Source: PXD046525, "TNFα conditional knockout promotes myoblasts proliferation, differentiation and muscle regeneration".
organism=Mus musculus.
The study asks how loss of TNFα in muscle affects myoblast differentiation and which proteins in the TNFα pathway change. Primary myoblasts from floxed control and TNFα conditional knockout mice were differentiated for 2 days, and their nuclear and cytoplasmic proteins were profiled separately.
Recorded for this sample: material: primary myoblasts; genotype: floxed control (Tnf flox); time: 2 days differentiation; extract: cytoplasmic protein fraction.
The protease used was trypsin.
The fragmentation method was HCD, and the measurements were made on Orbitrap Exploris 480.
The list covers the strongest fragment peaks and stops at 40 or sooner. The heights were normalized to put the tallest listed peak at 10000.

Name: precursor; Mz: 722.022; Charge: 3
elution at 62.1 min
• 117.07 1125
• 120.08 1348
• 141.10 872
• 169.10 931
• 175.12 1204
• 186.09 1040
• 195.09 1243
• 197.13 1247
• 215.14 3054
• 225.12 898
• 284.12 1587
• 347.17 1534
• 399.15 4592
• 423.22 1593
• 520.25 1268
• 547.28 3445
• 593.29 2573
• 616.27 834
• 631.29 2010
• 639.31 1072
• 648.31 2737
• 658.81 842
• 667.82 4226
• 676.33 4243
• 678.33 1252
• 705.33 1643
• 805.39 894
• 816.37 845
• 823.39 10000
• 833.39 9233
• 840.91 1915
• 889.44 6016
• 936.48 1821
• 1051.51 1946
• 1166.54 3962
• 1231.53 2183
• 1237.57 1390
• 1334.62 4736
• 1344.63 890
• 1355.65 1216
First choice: EIGSPPLDPTEHFLPEEEK, weak, 60%; else another sequence or form, weak, 40%
Precursor neutral mass: 2163.044 Da
Annotated peaks:
imm. F: 120.08
a(2): 215.14
b(2)-H2O: 225.12
y(5): 631.29
y(11)(2+): 678.33
y(14)(2+): 840.91
y(15)(2+): 889.44
y(11): 1355.65
Apparently also in the isolation window: GHPDLQGQPADDIFESIGDR (3+), giving y(1) 175.12, b(2) 195.09, y(3) 347.17, b(5) 520.25, y(5) 547.28, b(6) 648.31, y(6) 676.33, b(7) 705.33, y(7) 823.39, b(8) 833.39, y(8) 936.48, y(9) 1051.51, y(10) 1166.54, b(12) 1231.53, y(11) 1237.57, y(12) 1334.62